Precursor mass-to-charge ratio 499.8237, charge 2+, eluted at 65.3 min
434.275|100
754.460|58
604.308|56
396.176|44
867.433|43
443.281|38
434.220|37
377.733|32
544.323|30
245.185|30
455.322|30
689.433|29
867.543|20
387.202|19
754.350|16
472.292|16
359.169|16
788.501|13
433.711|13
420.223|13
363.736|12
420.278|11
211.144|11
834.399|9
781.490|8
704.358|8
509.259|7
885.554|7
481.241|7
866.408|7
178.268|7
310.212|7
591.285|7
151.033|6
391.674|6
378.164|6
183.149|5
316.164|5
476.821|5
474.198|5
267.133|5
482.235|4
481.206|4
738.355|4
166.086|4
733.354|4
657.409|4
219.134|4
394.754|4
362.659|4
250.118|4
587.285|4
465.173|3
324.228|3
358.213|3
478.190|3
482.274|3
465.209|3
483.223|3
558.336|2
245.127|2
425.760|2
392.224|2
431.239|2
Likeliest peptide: LPVPHPILI
Estimated probability: 99%
Mods: none | Molecular formula: C50H83N11O10 | Bonds covered: 6 of 8 | Source protein: Protein HID1 (HID1, Q8IV36) | Precursor neutral mass: 997.633 Da | Order not shown by the fragments: P4-H5, P6-I7
Marked peaks: {"a2": 183.149, "b2": 211.144, "y2": 245.185, "b3": 310.212, "internal-PIL": 324.228, "b7^2": 377.733, "y7^2": 394.754, "internal-PVPH": 431.239, "b8^2": 434.275, "y8^2": 443.281, "y4": 455.322, "b5": 544.323, "internal-PHPIL": 558.336, "y6": 689.433, "b7": 754.460, "y7": 788.501, "b8": 867.543, "y8": 885.554}

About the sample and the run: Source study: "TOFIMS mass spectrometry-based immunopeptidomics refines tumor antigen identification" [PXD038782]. This one is from Homo sapiens. Sample details: extract: HLA ligand immunoaffinity purification; method: Orbitrap Fusion Lumos DDA. Enzyme: none (no digestion step). Method used for fragmentation: CID.